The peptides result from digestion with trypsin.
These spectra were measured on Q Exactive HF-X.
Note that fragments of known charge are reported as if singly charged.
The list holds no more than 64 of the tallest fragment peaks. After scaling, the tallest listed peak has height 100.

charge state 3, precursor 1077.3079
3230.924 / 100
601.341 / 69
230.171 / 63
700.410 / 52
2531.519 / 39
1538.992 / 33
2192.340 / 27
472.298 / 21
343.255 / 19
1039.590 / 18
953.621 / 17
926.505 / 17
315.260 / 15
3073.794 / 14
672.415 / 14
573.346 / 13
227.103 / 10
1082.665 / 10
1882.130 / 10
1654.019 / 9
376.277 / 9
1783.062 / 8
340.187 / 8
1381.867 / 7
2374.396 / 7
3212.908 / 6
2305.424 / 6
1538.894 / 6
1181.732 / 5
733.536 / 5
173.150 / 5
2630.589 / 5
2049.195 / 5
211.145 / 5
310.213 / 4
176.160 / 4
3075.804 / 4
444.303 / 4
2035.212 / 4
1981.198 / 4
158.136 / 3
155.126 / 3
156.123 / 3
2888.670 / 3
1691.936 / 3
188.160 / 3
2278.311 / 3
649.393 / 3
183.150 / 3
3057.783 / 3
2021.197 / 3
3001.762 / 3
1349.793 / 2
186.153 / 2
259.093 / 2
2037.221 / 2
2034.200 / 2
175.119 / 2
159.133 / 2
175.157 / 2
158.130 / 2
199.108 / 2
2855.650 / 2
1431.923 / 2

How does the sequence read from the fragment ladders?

Precursor m/z 1077.3079, charge 3+, neutral mass 3228.902 Da.

y series | from C-terminus | start H2O + H+ (19.018):
y1 376.277: +357.259 = K(+229.16)
y2 733.536: +357.259 = K(+229.16)
y4 953.621: +220.085 = a gap that fits G + Y (order open)
y5 1082.665: +129.044 = E
y6 1181.732: +99.067 = V
y7 1538.992: +357.260 = K(+229.16)
y8 1654.019: +115.027 = D
y9 1783.062: +129.043 = E
y10 1882.130: +99.068 = V
y11 1981.198: +99.068 = V
The whole peptide (MH+) lies 1248.71 above the last y ion, matching residues not identified by this step

b-ion series, N-terminus onward, starting at 1.007 (a proton):
b1 343.255: +342.248 = L/I with the terminal +229.16
b2 472.298: +129.043 = E
b3 601.341: +129.043 = E
b4 700.410: +99.069 = V
b6 926.505: +226.095 = a gap that fits E + P (order open)
b7 1039.590: +113.085 = L/I
b? 1691.936: +652.346 = residues not identified by this step
b? 2049.195: +357.259 = K(+229.16)

Joining the ladders at b 1039.590 and y 1981.198: 210.13 = a gap that fits L/I + P (order open)

These steps get as far as [TMT6plex]-LEEV[226.095 Da]L[210.13 Da]VVEDK[TMT6plex]VE[220.085 Da]K[TMT6plex]K[TMT6plex], leaving the gaps open. Mass does not tell L from I, so L stands for either.

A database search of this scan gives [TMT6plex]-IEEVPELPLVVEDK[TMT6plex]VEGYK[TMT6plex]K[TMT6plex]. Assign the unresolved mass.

226.095 = PE (calculated 226.095)
210.13 = PL (calculated 210.137)
220.085 = GY (calculated 220.085)
Peptide mass: 3228.903 Da (calculated).

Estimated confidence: almost certain
Fragment assignments: {"internal LP-CO": 183.15, "internal PE-CO": 199.11, "internal LP": 211.15, "internal PE": 227.10, "tag ion": 230.17, "internal EE": 259.09, "internal PLV": 310.21, "a1": 315.26, "internal PEL": 340.19, "b1": 343.26, "y1": 376.28, "a2": 444.30, "b2": 472.30, "a3": 573.35, "b3": 601.34, "internal PELPLV": 649.39, "a4": 672.42, "b4": 700.41, "y2": 733.54, "b6": 926.51, "y4": 953.62, "b7": 1039.59, "y5": 1082.67, "y6": 1181.73, "y7": 1538.99, "y8": 1654.02, "b13": 1691.94, "y9": 1783.06, "y10": 1882.13, "y11": 1981.20, "a14": 2021.20, "b14": 2049.20}